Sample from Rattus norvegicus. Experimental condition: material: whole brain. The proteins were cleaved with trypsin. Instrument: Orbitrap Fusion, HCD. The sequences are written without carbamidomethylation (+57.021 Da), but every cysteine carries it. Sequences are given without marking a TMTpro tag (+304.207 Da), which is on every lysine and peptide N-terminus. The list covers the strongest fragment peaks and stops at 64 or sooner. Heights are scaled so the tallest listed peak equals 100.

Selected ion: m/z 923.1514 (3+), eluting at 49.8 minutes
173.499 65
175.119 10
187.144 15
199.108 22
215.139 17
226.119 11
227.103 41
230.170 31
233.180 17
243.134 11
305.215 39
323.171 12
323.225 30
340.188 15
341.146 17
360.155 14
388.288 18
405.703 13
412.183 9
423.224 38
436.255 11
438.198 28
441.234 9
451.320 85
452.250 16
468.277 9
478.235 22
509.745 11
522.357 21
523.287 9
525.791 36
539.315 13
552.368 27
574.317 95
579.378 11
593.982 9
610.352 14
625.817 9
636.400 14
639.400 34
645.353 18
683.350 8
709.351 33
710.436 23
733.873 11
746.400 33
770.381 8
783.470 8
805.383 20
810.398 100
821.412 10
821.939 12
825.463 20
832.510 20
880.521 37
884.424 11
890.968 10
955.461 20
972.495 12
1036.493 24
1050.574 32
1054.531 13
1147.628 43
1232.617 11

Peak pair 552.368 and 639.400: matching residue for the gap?
Gap 87.032: serine (S), residue mass 87.032.

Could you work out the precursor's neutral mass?
2766.432 Da, i.e. (m/z − 1.00728) × 3.

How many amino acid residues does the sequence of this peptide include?
It contains 20 residues.

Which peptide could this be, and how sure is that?
M[+15.9949]AGETPELTLEQPPQDASTK, 0.99

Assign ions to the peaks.
451.320 is y1, 552.368 is y2, 639.400 is y3, 710.436 is y4, 825.463 is y5, 1050.574 is y7, 525.791 is y7^2, 1147.628 is y8, 574.317 is y8^2, 452.250 is b1, 523.287 is b2, 709.351 is b4, 810.398 is b5, 1036.493 is b7, 645.353 is b4-64, 746.400 is b5-64, 972.495 is b7-64, 1232.617 is b9-18, 187.144 is int LT-28, 199.108 is int TP, 215.139 is int LT, 226.119 is int QP, 227.103 is int PE, 243.134 is int EL, 323.171 is int QPP, 340.188 is int PEL, 341.146 is int PQD, 412.183 is int PQDA, 438.198 is int PPQD, 441.234 is int TPEL, 305.215 is tag ion

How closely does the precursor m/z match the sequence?
Computed m/z 923.1487, giving +2.9 ppm error.